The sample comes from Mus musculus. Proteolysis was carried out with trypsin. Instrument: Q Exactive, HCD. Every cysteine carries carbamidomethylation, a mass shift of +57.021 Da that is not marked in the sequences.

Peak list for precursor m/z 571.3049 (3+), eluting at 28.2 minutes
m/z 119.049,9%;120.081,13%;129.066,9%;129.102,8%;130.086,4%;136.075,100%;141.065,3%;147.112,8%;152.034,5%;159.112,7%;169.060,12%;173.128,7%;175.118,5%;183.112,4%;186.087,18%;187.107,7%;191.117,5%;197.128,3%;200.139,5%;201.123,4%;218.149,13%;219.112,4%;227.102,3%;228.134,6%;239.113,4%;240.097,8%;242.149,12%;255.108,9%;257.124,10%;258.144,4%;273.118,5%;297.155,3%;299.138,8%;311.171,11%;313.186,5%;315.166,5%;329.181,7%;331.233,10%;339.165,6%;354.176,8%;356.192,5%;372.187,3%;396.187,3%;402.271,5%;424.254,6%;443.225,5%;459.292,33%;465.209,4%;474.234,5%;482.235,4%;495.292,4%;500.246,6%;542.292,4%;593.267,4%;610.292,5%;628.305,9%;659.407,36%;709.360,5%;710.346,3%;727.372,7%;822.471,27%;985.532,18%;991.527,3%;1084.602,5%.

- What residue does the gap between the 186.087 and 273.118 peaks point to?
  The observed gap, 87.031, agrees with the residue mass of serine (S), 87.032.

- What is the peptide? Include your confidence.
  1) GQSVQQVYYSIGALAK: 99%

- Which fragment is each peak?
  147.112 -> y1 +K; 218.149 -> y2 +A; 331.233 -> y3 +L; 402.271 -> y4 +A; 459.292 -> y5 +G; 659.407 -> y7 +SI; 822.471 -> y8 +Y; 985.532 -> y9 +Y; 1084.602 -> y10 +V; 186.087 -> b2 +GQ; 273.118 -> b3 +S; 372.187 -> b4 +V; 500.246 -> b5 +Q; 628.305 -> b6 +Q; 727.372 -> b7 +V; 129.102 -> y1-H2O; 130.086 -> y1-NH3; 200.139 -> y2-H2O; 201.123 -> y2-NH3; 169.060 -> b2-NH3; 255.108 -> b3-H2O; 354.176 -> b4-H2O; 482.235 -> b5-H2O; 610.292 -> b6-H2O; 709.360 -> b7-H2O; 710.346 -> b7-NH3; 129.066 -> GA internal; 159.112 -> SV-CO internal; 187.107 -> SV internal; 228.134 -> VQ internal; 242.149 -> IGA internal; 257.124 -> QQ internal; 258.144 -> SIG internal; 297.155 -> QSV-H2O internal; 313.186 -> GALA internal; 315.166 -> QSV internal; 329.181 -> SIGA internal; 356.192 -> VQQ internal; 443.225 -> QSVQ internal; 136.075 -> immonium Y

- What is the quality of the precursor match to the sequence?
  Calculated m/z: 571.3053; error: -0.7 ppm.

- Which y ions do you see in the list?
  y1, y2, y3, y4, y5, y7, y8, y9 and y10.

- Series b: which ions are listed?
  b2, b3, b4, b5, b6 and b7.